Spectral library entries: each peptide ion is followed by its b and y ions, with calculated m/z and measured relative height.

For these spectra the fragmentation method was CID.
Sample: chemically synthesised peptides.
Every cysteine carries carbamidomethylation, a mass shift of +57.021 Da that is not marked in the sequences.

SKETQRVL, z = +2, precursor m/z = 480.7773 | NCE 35
216.134   24 "b2" / 231.170   4 "y2" / 258.169   4 "y4(2+)" / 308.692   4 "y5(2+)" /
345.177   18 "b3" / 365.696   4 "b6(2+)" / 387.271   11 "y3" / 415.230   60 "b7(2+)" /
437.261   24 "y7(2+)" / 446.225   11 "b4" / 515.330   20 "y4" / 574.283   4 "b5" /
616.378   62 "y5" / 730.384   2 "b6" / 745.420   100 "y6"

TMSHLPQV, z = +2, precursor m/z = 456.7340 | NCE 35
229.097   18 "b4(2+)" / 233.095   11 "b2" / 246.145   42 "y2" / 334.165   3 "b6(2+)" /
343.198   33 "y3" / 398.195   100 "b7(2+)" / 406.210   3 "y7(2+)" / 570.270   19 "b5" /
593.341   1 "y5" / 667.323   15 "b6" / 680.373   26 "y6" / 795.382   26 "b7"

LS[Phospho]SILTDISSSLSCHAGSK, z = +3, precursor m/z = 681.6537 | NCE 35
617.298   14 "y12(2+)" / 725.336   71 "y14(2+)" / 781.878   100 "y15(2+)" / 838.420   14 "y16(2+)" /
881.936   57 "y17(2+)" / 965.435   14 "y18(2+)"

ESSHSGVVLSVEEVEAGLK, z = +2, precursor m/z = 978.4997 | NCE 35
388.255   20 "y4" / 441.173   5 "b4" / 517.298   15 "y5" / 528.205   10 "b5" /
616.366   10 "y6" / 684.295   35 "b7" / 745.409   15 "y7" / 783.363   35 "b8" /
784.876   15 "b15(2+)" / 826.946   35 "y16(2+)" / 870.462   20 "y17(2+)" / 874.452   30 "y8" /
896.447   50 "b9" / 905.447   10 "b18(2+)" / 913.978   35 "y18(2+)" / 1060.552   100 "y10" /
1082.548   10 "b11" / 1173.636   90 "y11" / 1211.590   10 "b12" / 1272.705   95 "y12" /
1371.773   15 "y13" / 1428.794   45 "y14" / 1439.701   10 "b14" / 1515.826   45 "y15" /
1568.744   10 "b15"

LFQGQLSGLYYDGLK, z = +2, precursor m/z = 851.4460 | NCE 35
261.160   3 "b2" / 317.218   8 "y3" / 389.218   9 "b3" / 432.245   8 "y4" /
446.240   3 "b4" / 574.298   10 "b5" / 595.309   25 "y5" / 628.830   2 "y11(2+)" /
687.382   27 "b6" / 721.370   60 "y13(2+)" / 758.372   50 "y6" / 774.414   16 "b7" /
794.904   8 "y14(2+)" / 831.436   5 "b8" / 871.456   11 "y7" / 928.477   67 "y8" /
944.520   18 "b9" / 1015.509   100 "y9" / 1107.583   12 "b10" / 1128.594   56 "y10" /
1256.652   11 "y11" / 1270.647   7 "b11" / 1313.674   43 "y12" / 1385.674   10 "b12" /
1441.732   7 "y13" / 1442.695   4 "b13" / 1555.779   8 "b14"

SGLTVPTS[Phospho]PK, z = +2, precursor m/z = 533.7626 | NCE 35
244.166   6 "y2" / 258.145   14 "b3" / 359.193   23 "b4" / 405.194   17 "y7(2+)" /
411.164   2 "y3" / 458.261   31 "b5" / 461.736   26 "y8(2+)" / 490.247   5 "y9(2+)" /
512.212   5 "y4" / 555.314   2 "b6" / 609.264   100 "y5" / 656.361   2 "b7" /
708.333   53 "y6" / 809.380   58 "y7" / 823.360   2 "b8" / 920.412   6 "b9" /
922.465   2 "y8"